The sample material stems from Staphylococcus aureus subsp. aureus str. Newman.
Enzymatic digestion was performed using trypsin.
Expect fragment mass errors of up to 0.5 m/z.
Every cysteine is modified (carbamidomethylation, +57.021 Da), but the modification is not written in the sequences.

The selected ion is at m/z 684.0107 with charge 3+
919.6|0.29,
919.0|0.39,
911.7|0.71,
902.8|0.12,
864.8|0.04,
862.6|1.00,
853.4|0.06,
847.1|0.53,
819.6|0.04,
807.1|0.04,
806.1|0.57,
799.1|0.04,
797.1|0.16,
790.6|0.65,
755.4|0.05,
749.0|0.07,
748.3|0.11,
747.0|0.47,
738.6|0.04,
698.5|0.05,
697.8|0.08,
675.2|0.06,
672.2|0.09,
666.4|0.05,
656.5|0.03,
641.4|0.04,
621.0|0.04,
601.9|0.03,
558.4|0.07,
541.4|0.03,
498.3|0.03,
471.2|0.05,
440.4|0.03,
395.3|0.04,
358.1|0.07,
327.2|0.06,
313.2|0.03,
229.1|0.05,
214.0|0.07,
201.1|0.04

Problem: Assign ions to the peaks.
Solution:
* 201.1 = a2
* 229.1 = b2
* 313.2 = y2
* 358.1 = b3
* 471.2 = b4
* 541.4 = y4
* 558.4 = b5
* 698.5 = y11++
* 747.0 = y12++
* 755.4 = b13++
* 790.6 = y13++
* 847.1 = y14++
* 902.8 = y15-H2O++ or y15-NH3++
* 911.7 = y15++

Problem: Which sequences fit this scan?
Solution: DLELSPINDK(+8)NDFLDQR(+10)
Reliability: firm, 98%

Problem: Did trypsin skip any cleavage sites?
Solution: None present.

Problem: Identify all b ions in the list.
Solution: b2, b3, b4, b5 and b13.

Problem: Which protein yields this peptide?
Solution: Uncharacterized protein (NWMN_0925, A0A0H3K807), residues 310 to 326.

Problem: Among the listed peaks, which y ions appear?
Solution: y2, y4, y11, y12, y13, y14 and y15.